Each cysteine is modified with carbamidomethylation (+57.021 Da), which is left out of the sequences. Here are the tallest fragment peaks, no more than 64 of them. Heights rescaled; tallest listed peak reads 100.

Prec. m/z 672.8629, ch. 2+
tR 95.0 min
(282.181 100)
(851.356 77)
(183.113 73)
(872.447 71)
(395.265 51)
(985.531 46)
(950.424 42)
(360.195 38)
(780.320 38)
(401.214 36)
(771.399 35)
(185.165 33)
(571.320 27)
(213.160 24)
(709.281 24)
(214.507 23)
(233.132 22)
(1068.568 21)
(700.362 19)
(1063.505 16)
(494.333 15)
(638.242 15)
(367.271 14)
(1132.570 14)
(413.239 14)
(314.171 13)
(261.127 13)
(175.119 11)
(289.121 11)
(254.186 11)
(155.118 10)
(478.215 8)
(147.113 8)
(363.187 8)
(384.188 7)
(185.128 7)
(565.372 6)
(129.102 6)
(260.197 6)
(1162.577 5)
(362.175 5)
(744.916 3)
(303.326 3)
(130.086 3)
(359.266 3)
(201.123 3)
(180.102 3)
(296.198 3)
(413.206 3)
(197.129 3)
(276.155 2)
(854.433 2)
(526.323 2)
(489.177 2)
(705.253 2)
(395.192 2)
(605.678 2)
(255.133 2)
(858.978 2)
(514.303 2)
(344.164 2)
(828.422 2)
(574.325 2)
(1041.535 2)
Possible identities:
1. VIM[Oxidation]ITAEGIPER (prob. 99%)
PTMs: oxidation on M3 | Elemental formula: C58H101N15O19S | Monoisotopic mass: 1343.7119 Da | Explained intensity: 37% | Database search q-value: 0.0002
Fragment ions:
m/z 175.12: y1
m/z 185.17: a2
m/z 213.16: b2
m/z 296.20: b3-CH4SO
m/z 344.16: internal-M[Oxidation]IT-H2O
m/z 360.20: b3
m/z 362.18: internal-M[Oxidation]IT
m/z 384.19: y3-NH3
m/z 401.21: y3
m/z 514.30: y4
m/z 571.32: y5
m/z 574.33: b5
m/z 700.36: y6
m/z 771.40: y7
m/z 854.43: y8-H2O
m/z 872.45: y8
m/z 985.53: y9
m/z 1068.57: y10-CH4SO
m/z 1132.57: y10

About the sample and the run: The biological source of the sample is Nautilia sp. PV-1. Recorded for this sample: strain: PV-1; material: cells; genome: NZ_CP026530. Protein digestion was performed with trypsin. The spectra were recorded on Q Exactive HF.